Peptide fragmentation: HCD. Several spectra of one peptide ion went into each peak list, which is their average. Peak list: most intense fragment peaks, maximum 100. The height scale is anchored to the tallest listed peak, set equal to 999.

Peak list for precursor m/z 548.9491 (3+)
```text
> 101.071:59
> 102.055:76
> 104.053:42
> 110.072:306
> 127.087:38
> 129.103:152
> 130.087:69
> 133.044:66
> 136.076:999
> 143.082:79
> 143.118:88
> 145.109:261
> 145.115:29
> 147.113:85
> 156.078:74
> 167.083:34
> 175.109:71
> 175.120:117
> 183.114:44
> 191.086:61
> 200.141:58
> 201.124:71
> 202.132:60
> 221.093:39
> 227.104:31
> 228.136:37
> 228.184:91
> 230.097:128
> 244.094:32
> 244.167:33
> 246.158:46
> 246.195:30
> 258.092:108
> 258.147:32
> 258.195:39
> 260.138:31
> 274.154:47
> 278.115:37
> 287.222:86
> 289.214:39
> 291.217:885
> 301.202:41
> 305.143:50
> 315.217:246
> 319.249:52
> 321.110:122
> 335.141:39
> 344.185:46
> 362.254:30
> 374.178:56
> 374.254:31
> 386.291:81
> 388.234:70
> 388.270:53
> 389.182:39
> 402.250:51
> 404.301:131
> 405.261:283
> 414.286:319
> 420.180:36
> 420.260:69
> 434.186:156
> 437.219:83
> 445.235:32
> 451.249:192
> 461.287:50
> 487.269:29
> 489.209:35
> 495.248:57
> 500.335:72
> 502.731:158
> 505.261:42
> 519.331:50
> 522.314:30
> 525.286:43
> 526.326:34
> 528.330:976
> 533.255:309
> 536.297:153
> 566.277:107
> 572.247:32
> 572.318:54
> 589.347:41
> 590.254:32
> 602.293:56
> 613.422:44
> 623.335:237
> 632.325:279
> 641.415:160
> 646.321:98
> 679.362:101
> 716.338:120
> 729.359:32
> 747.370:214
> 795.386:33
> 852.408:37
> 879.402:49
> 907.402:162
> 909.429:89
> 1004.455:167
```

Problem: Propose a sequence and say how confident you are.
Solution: [iTRAQ4plex]-C[Carbamidomethyl]EVVYGGISMNK[iTRAQ4plex]
Certainty: very high

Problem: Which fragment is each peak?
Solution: 102.055 = imm(E); 104.053 = imm(M); 133.044 = imm(C(cam)); 136.076 = imm(Y); 145.109 = cleaved tag; 228.136 = internal GGI; 258.147 = internal GIS; 260.138 = y3-NH3 2+; 278.115 = internal YGG; 291.217 = y1; 305.143 = b1; 388.234 = y2-NH3; 389.182 = internal GISM; 405.261 = y2; 434.186 = b2; 505.261 = a3; 533.255 = b3; 536.297 = y3; 623.335 = y4; 632.325 = b4; 795.386 = b5; 852.408 = b6; 909.429 = b7

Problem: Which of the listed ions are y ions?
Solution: y1, y2, y3 and y4.

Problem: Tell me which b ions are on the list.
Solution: b1, b2, b3, b4, b5, b6 and b7.